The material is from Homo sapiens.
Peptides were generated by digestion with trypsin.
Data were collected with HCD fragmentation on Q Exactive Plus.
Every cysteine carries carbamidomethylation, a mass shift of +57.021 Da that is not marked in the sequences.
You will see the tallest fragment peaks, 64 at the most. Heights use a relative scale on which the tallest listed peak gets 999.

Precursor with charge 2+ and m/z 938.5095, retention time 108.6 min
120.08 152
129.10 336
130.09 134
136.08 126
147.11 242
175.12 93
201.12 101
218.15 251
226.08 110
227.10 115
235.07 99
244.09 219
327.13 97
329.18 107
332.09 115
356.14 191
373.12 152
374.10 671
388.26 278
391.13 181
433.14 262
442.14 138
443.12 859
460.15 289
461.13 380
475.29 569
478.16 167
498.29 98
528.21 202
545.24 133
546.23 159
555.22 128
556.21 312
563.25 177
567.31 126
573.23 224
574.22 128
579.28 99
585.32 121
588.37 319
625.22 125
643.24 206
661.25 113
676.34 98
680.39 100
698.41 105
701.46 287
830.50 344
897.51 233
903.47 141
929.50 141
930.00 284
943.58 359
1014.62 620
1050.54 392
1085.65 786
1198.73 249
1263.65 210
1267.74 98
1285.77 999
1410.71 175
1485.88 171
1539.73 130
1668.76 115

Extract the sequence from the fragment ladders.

The precursor sits at m/z 938.5095 with charge 2+, so the neutral mass is 1875.004 Da.

For the y series, read from the C-terminus and start from water plus a proton (19.018):
y1 147.11: +128.09 = K
y2 218.15: +71.04 = A
y4 388.26: +170.11 = possibly A + V, or G + L/I (order not shown)
y5 475.29: +87.03 = S
y6 588.37: +113.08 = L/I
y7 701.46: +113.09 = L/I
y8 830.50: +129.04 = E
y9 943.58: +113.08 = L/I
y10 1014.62: +71.04 = A
y11 1085.65: +71.03 = A
y13 1285.77: +200.12 = possibly L/I + S, or T + V (order not shown)
y15 1485.88: +200.11 = possibly L/I + S, or T + V (order not shown)
MH+ exceeds the last y ion by 390.13, corresponding to a gap, left open

With a proton (1.007) as the starting point, the b ladder from the N-terminus reads:
b2 244.09: +243.08 = possibly D + Q, or E + N, or G + W (order not shown)
b3 391.13: +147.04 = M(+15.99)
b4 478.16: +87.03 = S

Across the two ladders, b 478.16 to the complement of y 1285.77: 113.09 = L/I

The steps fix [gap 243.08]M(ox)SL[gap 200.12]AALELLS[gap 170.11]AK, where a mass stands for residues that they leave open. L is written for L/I.

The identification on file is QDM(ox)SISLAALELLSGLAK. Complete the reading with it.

243.08 = QD (calculated 243.086)
200.12 = SL (calculated 200.116)
170.11 = GL (calculated 170.106)
Peptide mass: 1875.002 Da (calculated).

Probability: 99%
Peaks accounted for:
ion	m/z
y13	1285.77
y11	1085.65
b3-NH3	374.10
y10	1014.62
y5	475.29
b4-NH3	461.13
y9	943.58
y8	830.50
y1-H2O	129.10
y6	588.37
b4-H2O	460.15
y7	701.46
p-NH3++	930.00
y4	388.26
y2	218.15
y1	147.11
b5-H2O	573.23
b2	244.09
b3	391.13
y15	1485.88
b4	478.16
b3-H2O	373.12
p-H2O++	929.50
y1-NH3	130.09
b5-NH3	574.22
b6-NH3	661.25
b2-H2O	226.08
internal SGLA	329.18
y2-NH3	201.12
internal M(ox)S	235.07
b3-CH4SO	327.13